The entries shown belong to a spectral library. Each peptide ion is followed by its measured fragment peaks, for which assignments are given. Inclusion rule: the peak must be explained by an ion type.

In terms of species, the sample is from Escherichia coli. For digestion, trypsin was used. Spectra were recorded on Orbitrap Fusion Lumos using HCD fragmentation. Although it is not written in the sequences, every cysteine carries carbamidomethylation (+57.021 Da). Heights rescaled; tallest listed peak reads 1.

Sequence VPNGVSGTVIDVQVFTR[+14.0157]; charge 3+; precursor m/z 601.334
664.380=1.000 = y5
811.433=0.900 = b9
1039.544=0.879 = b11
878.476=0.830 = y7
536.321=0.770 = y4
437.252=0.620 = y3
763.448=0.412 = y6
712.365=0.334 = b8
991.560=0.314 = y8
694.354=0.262 = b8-H2O
924.517=0.212 = b10
793.423=0.199 = b9-H2O
290.183=0.176 = y2
229.119=0.172 = int ID
496.284=0.162 = y8²⁺
467.263=0.139 = b5
1138.614=0.130 = b12
228.135=0.123 = int VQ
382.228=0.109 = y6²⁺
332.693=0.096 = y5²⁺
323.688=0.088 = y5-H2O²⁺
187.108=0.088 = int VS
189.135=0.085 = y1
201.124=0.076 = int TV
368.194=0.074 = b4
439.742=0.071 = y7²⁺
861.449=0.069 = y7-NH3
328.188=0.068 = int VID
647.353=0.066 = y5-NH3
1266.673=0.062 = b13
215.103=0.051 = int DV
P(correct): 85%
Lower-ranked matches: PVNGVSGTVIDVQVFTR[+14.0157] (prob. 5%)

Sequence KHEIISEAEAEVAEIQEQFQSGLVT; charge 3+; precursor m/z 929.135
1284.641=1.000 = b23²⁺ M+1
1284.140=0.551 = b23²⁺
1228.099=0.426 = b22²⁺ M+1
619.309=0.326 = b11²⁺
668.844=0.303 = b12²⁺
768.884=0.281 = b14²⁺
219.135=0.274 = y2
889.453=0.268 = b16²⁺
704.362=0.256 = b13²⁺
825.426=0.216 = b15²⁺
1018.507=0.200 = b18²⁺ M+1
1334.175=0.199 = b24²⁺ M+1
1227.597=0.177 = b22²⁺
1155.569=0.154 = b20²⁺
1091.542=0.121 = b19²⁺
1237.610=0.118 = b11
554.788=0.116 = b10²⁺
1018.003=0.113 = b18²⁺
1219.091=0.103 = b22-NH3²⁺
953.978=0.095 = b17²⁺
1333.673=0.090 = b24²⁺
1336.679=0.086 = b12
519.269=0.084 = b9²⁺
P(correct): 99%

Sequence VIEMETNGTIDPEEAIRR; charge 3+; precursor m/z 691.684
930.945=1.000 = y16²⁺
185.165=0.468 = a2
866.423=0.412 = y15²⁺
213.160=0.317 = b2
800.903=0.309 = y14²⁺
736.382=0.260 = y13²⁺
870.482=0.192 = y7
686.353=0.163 = p-NH3³⁺ M+1
342.204=0.160 = b3
628.836=0.159 = y11²⁺
685.857=0.146 = y12²⁺
435.745=0.135 = y7²⁺
921.940=0.132 = y16-H2O²⁺
686.013=0.085 = p-NH3³⁺
987.488=0.074 = y17²⁺
621.300=0.062 = y16³⁺ M+1
685.329=0.056 = b6-H2O
685.679=0.054 = p-H2O³⁺
620.966=0.043 = y16³⁺
243.135=0.039 = int IE
473.244=0.039 = b4
549.801=0.035 = y9²⁺
602.286=0.035 = b5
493.259=0.033 = y8²⁺
175.119=0.027 = y1
P(correct): 99%

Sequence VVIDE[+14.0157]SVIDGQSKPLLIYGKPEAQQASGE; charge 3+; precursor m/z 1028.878
1264.585=1.000 = y12
199.145=0.929 = b2
916.404=0.883 = y9
1023.209=0.867 = p-NH3³⁺
1101.521=0.842 = y11
1397.260=0.767 = b26²⁺
1165.109=0.711 = y22²⁺
171.150=0.683 = a2
1443.745=0.629 = y27²⁺
292.115=0.622 = y3
1298.212=0.603 = b24²⁺ M+1
911.025=0.599 = b17²⁺
1387.204=0.515 = y26²⁺
1361.740=0.467 = b25²⁺
1051.053=0.441 = y20²⁺
1258.161=0.433 = y24²⁺
1377.669=0.425 = y13
756.417=0.383 = b7
1022.875=0.375 = p-H2O³⁺
205.083=0.358 = y2
854.484=0.352 = b16²⁺
1108.567=0.347 = y21²⁺
1384.736=0.336 = b13
1214.644=0.334 = y23²⁺
1700.890=0.327 = y16
363.152=0.320 = y4
869.501=0.304 = b8
491.212=0.295 = y5
1297.713=0.273 = b24²⁺
1329.690=0.256 = y25²⁺
984.529=0.248 = b9
850.949=0.247 = y16²⁺
657.348=0.242 = b6
1821.041=0.237 = b17
738.407=0.235 = b7-H2O
992.557=0.234 = b18²⁺
427.257=0.231 = b4
570.316=0.223 = b5
639.337=0.215 = b6-H2O
1085.116=0.205 = b20²⁺
312.229=0.198 = b3
1233.683=0.180 = b23²⁺
1044.499=0.180 = y10
1256.641=0.173 = b12
1169.608=0.172 = b11
324.229=0.153 = int PLL
797.940=0.145 = b15²⁺
1440.776=0.145 = b27²⁺
1707.955=0.139 = b16
P(correct): 90%